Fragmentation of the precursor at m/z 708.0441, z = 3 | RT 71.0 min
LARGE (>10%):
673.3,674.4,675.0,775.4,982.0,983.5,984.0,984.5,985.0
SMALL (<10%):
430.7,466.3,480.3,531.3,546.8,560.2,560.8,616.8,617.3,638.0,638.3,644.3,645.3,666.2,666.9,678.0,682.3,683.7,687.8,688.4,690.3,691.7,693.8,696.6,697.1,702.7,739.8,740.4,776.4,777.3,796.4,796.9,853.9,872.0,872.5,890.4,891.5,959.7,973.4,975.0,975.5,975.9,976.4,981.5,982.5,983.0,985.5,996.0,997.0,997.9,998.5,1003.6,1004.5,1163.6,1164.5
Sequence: [+304.2071]-RIATNVC[+57.0215]LDMLNAGNR
ID confidence: very strong
PTMs: a TMTpro tag on the N-terminus and carbamidomethylation on C7 | Precursor mass error: -0.1 ppm | Explained intensity: 16% | Source protein: RNA polymerase sigma-70 factor (KY5_5026c, A0A291QEY7) | Protein positions: 66-81 | Neutral mass: 2121.110 Da | Peptide ends: one end was not made by the enzyme | Order not shown by the fragments: R1-V6, N12-R16
Ions assigned:
  531.3 y5
  560.8 b7 2+
  644.3 y6
  645.3 y6 M+1
  775.4 y7
  776.4 y7 M+1
  890.4 y8
  891.5 y8 M+1
  959.7 b6
  1003.6 y9
  1004.5 y9 M+1
  1163.6 y10
  1164.5 y10 M+1

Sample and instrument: Sample: Streptomyces formicae. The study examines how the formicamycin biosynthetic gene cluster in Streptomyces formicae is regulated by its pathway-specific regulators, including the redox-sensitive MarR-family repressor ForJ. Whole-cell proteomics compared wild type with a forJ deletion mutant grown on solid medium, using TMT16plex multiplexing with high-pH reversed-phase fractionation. The sample: material: whole-cell biomass; medium: SFM agar; time: 5 days growth. Proteolysis was carried out with trypsin. Which instrument and fragmentation? Orbitrap Eclipse and CID. Fragment tolerance: 0.5 m/z.